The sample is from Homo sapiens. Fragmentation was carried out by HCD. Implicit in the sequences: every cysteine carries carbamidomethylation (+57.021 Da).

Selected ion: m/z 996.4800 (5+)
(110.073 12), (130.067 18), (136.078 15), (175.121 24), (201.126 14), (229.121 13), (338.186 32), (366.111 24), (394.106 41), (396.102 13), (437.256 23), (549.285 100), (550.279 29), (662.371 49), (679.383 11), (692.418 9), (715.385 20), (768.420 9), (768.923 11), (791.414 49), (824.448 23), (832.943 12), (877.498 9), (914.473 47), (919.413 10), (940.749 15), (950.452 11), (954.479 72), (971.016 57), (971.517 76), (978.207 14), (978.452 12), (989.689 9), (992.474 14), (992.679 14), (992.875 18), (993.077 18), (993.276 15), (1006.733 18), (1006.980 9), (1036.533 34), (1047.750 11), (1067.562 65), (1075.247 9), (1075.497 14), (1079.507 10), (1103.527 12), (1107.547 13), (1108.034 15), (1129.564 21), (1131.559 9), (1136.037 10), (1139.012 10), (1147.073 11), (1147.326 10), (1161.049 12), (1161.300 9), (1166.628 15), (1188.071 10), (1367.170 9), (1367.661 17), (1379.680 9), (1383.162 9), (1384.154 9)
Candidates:
#1 [+43.0058]-LMMELSEDCPSIQDRFHLSEIRSLHVLEGCWVLYELPNYR: 0.60
Identified fragments: 175.121 = y1; 338.186 = y2; 549.285 = y4; 662.371 = y5; 791.414 = y6; 954.479 = y7; 1067.562 = y8; 1166.628 = y9; 437.256 = int. SLHV; 110.073 = imm. H; 136.078 = imm. Y